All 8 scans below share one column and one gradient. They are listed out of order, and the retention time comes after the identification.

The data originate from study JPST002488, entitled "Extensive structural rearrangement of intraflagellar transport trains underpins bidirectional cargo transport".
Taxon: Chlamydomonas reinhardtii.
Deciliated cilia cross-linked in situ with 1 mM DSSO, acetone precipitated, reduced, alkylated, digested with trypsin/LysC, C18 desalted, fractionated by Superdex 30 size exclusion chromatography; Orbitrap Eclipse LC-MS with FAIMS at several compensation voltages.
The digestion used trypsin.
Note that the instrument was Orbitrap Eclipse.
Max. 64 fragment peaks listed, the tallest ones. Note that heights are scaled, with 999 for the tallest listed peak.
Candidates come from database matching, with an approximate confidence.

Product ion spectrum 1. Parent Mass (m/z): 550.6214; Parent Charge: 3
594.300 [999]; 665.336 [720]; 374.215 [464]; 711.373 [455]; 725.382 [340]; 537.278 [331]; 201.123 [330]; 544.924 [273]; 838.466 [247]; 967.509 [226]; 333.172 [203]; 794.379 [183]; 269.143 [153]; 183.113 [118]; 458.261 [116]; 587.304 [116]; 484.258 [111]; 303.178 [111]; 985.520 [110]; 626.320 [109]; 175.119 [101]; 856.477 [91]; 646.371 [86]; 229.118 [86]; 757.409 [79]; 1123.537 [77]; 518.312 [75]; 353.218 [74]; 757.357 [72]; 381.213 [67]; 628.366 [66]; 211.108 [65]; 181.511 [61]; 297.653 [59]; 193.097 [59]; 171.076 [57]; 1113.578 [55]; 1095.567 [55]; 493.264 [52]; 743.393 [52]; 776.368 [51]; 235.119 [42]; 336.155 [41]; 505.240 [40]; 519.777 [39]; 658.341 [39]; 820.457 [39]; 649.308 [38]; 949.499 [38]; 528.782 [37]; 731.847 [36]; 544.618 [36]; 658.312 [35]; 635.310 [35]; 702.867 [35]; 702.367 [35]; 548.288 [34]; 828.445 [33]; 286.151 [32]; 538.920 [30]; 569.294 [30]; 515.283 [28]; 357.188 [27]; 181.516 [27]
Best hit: EVGLKTDLEAGYAQR
Confidence in the match: almost certain
Annotation: 175.119 [y1] | 201.123 [a2] | 211.108 [b2-H2O] | 229.118 [b2] | 269.143 [y4++] | 286.151 [y2-NH3] | 297.653 [y5++] | 303.178 [y2] | 333.172 [y6++] | 357.188 [y3-NH3] | 374.215 [y3] | 381.213 [b4-H2O] | 458.261 [internal-LKTD] | 484.258 [b9-H2O++] | 493.264 [b9++] | 519.777 [b10-H2O++] | 528.782 [b10++] | 537.278 [y4] | 544.618 [prec-H2O+++] | 548.288 [b11-H2O++] | 594.300 [y5] | 626.320 [y11++] | 628.366 [b6] | 665.336 [y6] | 702.367 [y13-H2O++] | 702.867 [y13-H2O++ iso1] | 711.373 [y13++] | 725.382 [b7-H2O] | 743.393 [b7] | 776.368 [y7-H2O] | 794.379 [y7] | 838.466 [b8-H2O] | 856.477 [b8] | 967.509 [b9-H2O] | 985.520 [b9] | 1095.567 [b11-H2O] | 1113.578 [b11] | 1123.537 [y10]
Eluted at 41.2 min

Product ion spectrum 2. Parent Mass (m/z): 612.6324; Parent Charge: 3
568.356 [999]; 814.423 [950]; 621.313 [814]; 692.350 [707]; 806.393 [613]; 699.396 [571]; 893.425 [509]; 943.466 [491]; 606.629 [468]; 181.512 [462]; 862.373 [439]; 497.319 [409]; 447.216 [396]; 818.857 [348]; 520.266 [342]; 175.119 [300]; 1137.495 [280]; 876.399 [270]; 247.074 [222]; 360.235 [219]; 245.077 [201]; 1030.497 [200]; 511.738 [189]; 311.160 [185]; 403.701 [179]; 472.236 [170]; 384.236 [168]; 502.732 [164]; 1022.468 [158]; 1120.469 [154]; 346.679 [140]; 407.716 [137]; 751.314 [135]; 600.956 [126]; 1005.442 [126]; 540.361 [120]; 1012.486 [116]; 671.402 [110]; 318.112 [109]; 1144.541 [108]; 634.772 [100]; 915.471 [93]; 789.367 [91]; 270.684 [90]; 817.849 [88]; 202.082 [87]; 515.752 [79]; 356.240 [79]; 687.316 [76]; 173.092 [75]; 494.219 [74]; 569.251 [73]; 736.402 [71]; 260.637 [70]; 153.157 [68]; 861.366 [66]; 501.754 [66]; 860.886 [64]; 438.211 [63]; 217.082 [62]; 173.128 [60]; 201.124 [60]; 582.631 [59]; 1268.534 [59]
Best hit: GRGILAMDESNATC[Carbamidomethyl]GKR
Confidence in the match: almost certain
Annotation: 173.092 [internal-AT] | 175.119 [y1] | 202.082 [internal-SN] | 217.082 [internal-ES] | 245.077 [internal-DE] | 247.074 [internal-MD] | 260.637 [y4++] | 311.160 [y5++] | 318.112 [internal-AMD] | 346.679 [y6++] | 356.240 [a4] | 360.235 [y3] | 384.236 [b4] | 403.701 [y7++] | 407.716 [b8++] | 438.211 [y8-H2O++] | 447.216 [y8++] | 472.236 [b9++] | 497.319 [b5] | 502.732 [y9-H2O++] | 511.738 [y9++] | 515.752 [b10++] | 520.266 [y4] | 540.361 [a6] | 568.356 [b6] | 569.251 [y10++] | 606.629 [prec-H2O+++] | 621.313 [y5] | 634.772 [y11++] | 671.402 [a7] | 692.350 [y6] | 699.396 [b7] | 789.367 [y7-NH3] | 806.393 [y7] | 814.423 [b8] | 876.399 [y8-NH3] | 893.425 [y8] | 915.471 [a9] | 943.466 [b9] | 1005.442 [y9-NH3] | 1012.486 [b10-H2O] | 1022.468 [y9] | 1030.497 [b10] | 1120.469 [y10-NH3] | 1137.495 [y10] | 1144.541 [b11] | 1268.534 [y11]
Eluted at 27.5 min

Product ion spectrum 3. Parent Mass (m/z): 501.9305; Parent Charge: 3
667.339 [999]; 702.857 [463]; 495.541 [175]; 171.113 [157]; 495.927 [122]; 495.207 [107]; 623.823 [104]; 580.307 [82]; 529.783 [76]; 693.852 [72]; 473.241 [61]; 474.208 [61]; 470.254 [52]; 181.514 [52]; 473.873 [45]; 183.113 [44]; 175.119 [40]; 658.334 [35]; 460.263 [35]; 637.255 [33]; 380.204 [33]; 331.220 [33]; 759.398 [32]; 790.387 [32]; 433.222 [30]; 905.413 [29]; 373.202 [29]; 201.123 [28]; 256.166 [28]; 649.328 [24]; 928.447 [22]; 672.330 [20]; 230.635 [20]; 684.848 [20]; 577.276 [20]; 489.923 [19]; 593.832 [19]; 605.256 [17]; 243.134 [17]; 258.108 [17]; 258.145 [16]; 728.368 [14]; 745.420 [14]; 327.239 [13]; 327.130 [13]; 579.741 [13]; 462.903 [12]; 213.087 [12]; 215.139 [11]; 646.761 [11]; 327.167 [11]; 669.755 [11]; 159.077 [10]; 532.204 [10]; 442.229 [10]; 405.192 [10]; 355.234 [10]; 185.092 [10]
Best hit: VASSTLAEGLDERR
Confidence in the match: almost certain
Annotation: 159.077 [internal-AS] | 171.113 [b2] | 175.119 [y1] | 215.139 [internal-TL] | 230.635 [y3++] | 258.108 [internal-AEG] | 258.145 [b3] | 327.167 [b4-H2O] | 331.220 [y2] | 373.202 [y6++] | 460.263 [y3] | 473.241 [y8++] | 495.927 [prec-H2O+++] | 529.783 [y9++] | 580.307 [y10++] | 623.823 [y11++] | 658.334 [y12-H2O++] | 667.339 [y12++] | 693.852 [y13-H2O++] | 702.857 [y13++] | 728.368 [y6-NH3] | 928.447 [y8-NH3]
Eluted at 33.0 min

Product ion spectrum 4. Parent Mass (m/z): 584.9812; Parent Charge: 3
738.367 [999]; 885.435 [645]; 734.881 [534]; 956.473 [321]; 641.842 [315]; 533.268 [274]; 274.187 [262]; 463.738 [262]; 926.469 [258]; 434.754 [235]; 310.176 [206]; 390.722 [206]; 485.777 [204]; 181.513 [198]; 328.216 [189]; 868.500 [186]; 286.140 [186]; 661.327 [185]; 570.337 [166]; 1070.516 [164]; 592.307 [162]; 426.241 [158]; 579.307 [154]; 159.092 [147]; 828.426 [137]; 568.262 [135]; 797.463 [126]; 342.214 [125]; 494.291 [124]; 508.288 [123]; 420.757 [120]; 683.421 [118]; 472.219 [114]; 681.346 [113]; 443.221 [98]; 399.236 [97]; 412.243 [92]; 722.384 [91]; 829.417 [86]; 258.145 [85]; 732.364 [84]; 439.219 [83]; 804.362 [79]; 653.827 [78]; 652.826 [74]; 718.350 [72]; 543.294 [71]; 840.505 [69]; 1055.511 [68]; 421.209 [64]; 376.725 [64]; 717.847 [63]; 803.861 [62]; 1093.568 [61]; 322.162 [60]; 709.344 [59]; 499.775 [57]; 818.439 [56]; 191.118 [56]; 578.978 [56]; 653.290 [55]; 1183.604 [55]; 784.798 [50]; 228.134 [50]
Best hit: RKGVELNAFGLEEYK
Confidence in the match: almost certain
Annotation: 228.134 [internal-LN] | 310.176 [y2] | 342.214 [b6++] | 390.722 [b7-NH3++] | 399.236 [b7++] | 421.209 [y3-H2O] | 426.241 [b8-NH3++] | 434.754 [b8++] | 439.219 [y3] | 443.221 [y7++] | 499.775 [b9-NH3++] | 508.288 [b9++] | 568.262 [y4] | 570.337 [b5] | 578.978 [prec-H2O+++] | 579.307 [prec-NH3+++] | 592.307 [y10++] | 681.346 [y5] | 683.421 [b6] | 722.384 [b13++] | 738.367 [y6] | 797.463 [b7] | 840.505 [a8] | 868.500 [b8] | 885.435 [y7] | 956.473 [y8] | 1070.516 [y9] | 1183.604 [y10]
Apparently also in the isolation window: DGLWVKEPPAQSGDVR (3+), giving 274.187 [y2] | 286.140 [b3] | 472.219 [b4] | 533.268 [y5] | 661.327 [y6] | 732.364 [y7] | 828.426 [b7] | 829.417 [y8] | 926.469 [y9] | 1055.511 [y10] | 1093.568 [b10]
Eluted at 43.6 min

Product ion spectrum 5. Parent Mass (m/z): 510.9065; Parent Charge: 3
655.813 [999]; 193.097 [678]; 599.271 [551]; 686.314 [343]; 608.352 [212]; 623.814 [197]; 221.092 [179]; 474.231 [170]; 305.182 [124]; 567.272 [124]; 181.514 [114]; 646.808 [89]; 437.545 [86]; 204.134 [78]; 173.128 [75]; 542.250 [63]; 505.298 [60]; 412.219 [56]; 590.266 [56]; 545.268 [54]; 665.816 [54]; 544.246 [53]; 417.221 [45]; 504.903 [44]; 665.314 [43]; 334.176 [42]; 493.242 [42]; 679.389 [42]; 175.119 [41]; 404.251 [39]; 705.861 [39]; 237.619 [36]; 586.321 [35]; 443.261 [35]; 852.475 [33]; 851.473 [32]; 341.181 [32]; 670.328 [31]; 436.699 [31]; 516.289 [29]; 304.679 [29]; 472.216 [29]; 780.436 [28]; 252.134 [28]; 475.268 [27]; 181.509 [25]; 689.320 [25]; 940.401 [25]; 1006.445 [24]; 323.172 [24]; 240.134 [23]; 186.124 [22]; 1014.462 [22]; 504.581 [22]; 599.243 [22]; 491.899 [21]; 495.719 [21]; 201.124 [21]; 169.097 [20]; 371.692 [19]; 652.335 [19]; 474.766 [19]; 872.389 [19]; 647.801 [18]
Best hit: GYINRDC[Carbamidomethyl]M[Oxidation]TVTGK
Confidence in the match: almost certain
Annotation: 173.128 [internal-TV-CO] | 186.124 [y2-H2O] | 193.097 [a2] | 201.124 [internal-TV] | 204.134 [y2] | 221.092 [b2] | 305.182 [y3] | 334.176 [b3] | 404.251 [y4] | 437.545 [y11+++] | 491.899 [y12+++] | 504.903 [prec-H2O+++] | 505.298 [y5] | 542.250 [y9++] | 567.272 [y10-CH4SO++] | 590.266 [y10-H2O++] | 599.271 [y10++] | 623.814 [y11-CH4SO++] | 646.808 [y11-H2O++] | 652.335 [y6] | 655.813 [y11++]
Eluted at 23.3 min

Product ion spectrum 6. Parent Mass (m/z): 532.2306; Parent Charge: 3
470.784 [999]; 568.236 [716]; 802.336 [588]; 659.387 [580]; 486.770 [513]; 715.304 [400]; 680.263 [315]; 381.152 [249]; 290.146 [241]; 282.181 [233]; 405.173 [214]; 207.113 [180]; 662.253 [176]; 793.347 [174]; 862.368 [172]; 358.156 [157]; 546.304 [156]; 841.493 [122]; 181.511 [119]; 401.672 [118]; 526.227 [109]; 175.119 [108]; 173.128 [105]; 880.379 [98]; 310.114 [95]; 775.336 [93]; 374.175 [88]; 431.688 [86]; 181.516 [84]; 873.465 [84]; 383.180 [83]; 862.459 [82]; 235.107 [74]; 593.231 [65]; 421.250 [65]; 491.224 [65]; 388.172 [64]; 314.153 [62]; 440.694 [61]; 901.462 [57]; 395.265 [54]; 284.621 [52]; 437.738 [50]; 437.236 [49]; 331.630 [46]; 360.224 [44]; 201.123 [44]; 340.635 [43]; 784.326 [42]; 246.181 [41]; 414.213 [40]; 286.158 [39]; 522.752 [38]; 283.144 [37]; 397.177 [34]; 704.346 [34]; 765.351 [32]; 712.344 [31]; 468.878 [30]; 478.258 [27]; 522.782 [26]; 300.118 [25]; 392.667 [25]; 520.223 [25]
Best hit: DGHAPDSLSFYDDR
Confidence in the match: almost certain
Annotation: 173.128 [internal-SL-CO] | 175.119 [y1] | 201.123 [internal-SL] | 207.113 [internal-SF-CO] | 235.107 [internal-SF] | 284.621 [y4++] | 290.146 [y2] | 300.118 [internal-PDS] | 310.114 [b3] | 331.630 [b7-H2O++] | 340.635 [b7++] | 358.156 [y5++] | 381.152 [b4] | 388.172 [b8-H2O++] | 392.667 [y6-H2O++] | 397.177 [b8++] | 401.672 [y6++] | 405.173 [y3] | 431.688 [b9-H2O++] | 440.694 [b9++] | 526.227 [prec-H2O+++] | 568.236 [y4] | 593.231 [b6] | 662.253 [b7-H2O] | 680.263 [b7] | 715.304 [y5] | 765.351 [a8] | 775.336 [b8-H2O] | 784.326 [y6-H2O] | 793.347 [b8] | 802.336 [y6] | 862.368 [b9-H2O] | 880.379 [b9]
Eluted at 46.0 min

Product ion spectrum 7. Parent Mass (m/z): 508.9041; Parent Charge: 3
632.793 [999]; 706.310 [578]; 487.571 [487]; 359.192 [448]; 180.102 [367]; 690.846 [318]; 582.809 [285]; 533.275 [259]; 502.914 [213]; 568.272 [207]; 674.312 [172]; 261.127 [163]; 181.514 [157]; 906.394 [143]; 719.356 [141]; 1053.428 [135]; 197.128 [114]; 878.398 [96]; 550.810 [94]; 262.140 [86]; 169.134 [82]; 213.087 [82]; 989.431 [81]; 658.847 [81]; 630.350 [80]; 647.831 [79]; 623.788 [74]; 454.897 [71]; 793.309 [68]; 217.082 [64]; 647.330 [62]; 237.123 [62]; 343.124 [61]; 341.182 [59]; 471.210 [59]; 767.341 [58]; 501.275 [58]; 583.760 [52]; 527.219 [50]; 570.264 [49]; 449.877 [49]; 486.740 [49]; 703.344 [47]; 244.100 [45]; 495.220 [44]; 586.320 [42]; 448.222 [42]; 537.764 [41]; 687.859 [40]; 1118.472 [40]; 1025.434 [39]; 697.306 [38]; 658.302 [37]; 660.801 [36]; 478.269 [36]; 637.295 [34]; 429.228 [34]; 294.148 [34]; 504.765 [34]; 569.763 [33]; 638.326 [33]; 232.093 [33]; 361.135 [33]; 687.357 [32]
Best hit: LM[Oxidation]EYDRDNIPDK
Confidence in the match: almost certain
Annotation: 180.102 [y3++] | 197.128 [b2-CH4SO] | 213.087 [internal-PD] | 261.127 [b2] | 262.140 [y2] | 341.182 [y3-H2O] | 359.192 [y3] | 429.228 [y7++] | 471.210 [y11+++] | 486.740 [y8++] | 487.571 [prec-CH4SO+++] | 527.219 [b8++] | 568.272 [y9++] | 583.760 [b9++] | 586.320 [y5] | 623.788 [y10-H2O++] | 632.793 [y10++] | 674.312 [y11-CH4SO++] | 697.306 [y11-H2O++] | 706.310 [y11++] | 989.431 [b8-CH4SO] | 1025.434 [a8] | 1053.428 [b8]
Apparently also in the isolation window: SGSEVGLKC[Carbamidomethyl]EALM[Oxidation]K (3+), giving 232.093 [b3] | 294.148 [y2] | 361.135 [b4] | 478.269 [y4] | 767.341 [y6]
Eluted at 29.4 min

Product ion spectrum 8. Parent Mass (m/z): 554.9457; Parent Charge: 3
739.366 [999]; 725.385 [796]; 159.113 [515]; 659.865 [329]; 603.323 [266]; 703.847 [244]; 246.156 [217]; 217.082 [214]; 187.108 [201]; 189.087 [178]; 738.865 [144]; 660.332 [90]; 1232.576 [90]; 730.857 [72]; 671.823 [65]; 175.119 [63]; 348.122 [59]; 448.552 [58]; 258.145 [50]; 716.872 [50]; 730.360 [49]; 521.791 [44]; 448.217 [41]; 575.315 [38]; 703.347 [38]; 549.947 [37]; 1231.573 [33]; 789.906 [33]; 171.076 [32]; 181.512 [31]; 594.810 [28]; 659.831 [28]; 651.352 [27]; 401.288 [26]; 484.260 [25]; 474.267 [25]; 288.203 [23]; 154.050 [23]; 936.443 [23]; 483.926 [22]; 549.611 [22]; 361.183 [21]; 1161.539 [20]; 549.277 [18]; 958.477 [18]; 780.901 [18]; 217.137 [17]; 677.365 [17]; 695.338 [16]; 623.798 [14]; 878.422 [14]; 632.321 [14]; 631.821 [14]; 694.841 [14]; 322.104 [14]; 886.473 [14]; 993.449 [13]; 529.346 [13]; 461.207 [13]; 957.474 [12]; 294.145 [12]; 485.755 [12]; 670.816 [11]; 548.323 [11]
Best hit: SVASGLRDGNMTLDAR
Confidence in the match: almost certain
Annotation: 159.113 [a2] | 175.119 [y1] | 187.108 [b2] | 246.156 [y2] | 258.145 [b3] | 361.183 [y3] | 461.207 [internal-MTLD] | 474.267 [y4] | 575.315 [y5] | 659.831 [y12++] | 703.347 [y13++] | 738.865 [y14++] | 957.474 [b10]
Eluted at 38.6 min